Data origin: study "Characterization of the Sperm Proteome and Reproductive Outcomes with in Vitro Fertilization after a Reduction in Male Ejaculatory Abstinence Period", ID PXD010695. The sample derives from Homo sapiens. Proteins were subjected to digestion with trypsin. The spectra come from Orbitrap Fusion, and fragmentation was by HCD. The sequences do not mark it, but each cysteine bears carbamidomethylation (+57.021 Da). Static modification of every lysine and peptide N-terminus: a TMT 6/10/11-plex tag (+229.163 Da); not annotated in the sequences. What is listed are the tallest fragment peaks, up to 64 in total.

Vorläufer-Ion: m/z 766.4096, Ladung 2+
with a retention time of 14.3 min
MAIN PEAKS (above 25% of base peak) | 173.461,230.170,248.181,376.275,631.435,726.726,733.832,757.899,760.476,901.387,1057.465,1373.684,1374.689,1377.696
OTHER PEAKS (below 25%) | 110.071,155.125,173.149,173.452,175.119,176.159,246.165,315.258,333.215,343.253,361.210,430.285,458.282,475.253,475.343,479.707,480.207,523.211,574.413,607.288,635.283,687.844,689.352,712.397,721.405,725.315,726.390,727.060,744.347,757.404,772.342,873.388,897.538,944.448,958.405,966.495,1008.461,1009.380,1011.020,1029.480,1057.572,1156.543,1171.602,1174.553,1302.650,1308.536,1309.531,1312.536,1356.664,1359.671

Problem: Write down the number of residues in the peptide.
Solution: 9 residues long.

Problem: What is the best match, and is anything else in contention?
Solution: MNCHEGVVK
Confidence: very high

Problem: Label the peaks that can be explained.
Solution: 110.071 = immonium H | 230.170 = intact tag | 333.215 = a1+ | 361.210 = b1+ | 376.275 = y1+ | 475.253 = b2+ | 475.343 = y2+ | 479.707 = b6++ | 480.207 = b6++ M+1 | 574.413 = y3+ | 607.288 = a3+ | 631.435 = y4+ | 635.283 = b3+ | 744.347 = a4+ | 757.404 = p-H2O++ | 757.899 = p-NH3++ | 760.476 = y5+ | 772.342 = b4+ | 873.388 = a5+ | 897.538 = y6+ | 901.387 = b5+ | 958.405 = b6+ | 1029.480 = a7+ | 1057.465 = b7+ | 1057.572 = y7+ | 1156.543 = b8+ | 1171.602 = y8+

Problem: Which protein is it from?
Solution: Ribonuclease 4 (RNASE4, P34096), residues 97 to 105.

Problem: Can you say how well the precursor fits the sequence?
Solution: Taking 766.4099 as the calculated m/z, the error equals -0.4 ppm.

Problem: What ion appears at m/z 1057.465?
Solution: The ion b7+ accounts for m/z 1057.465: the first 7 residues (MNCHEGV), charge 1+.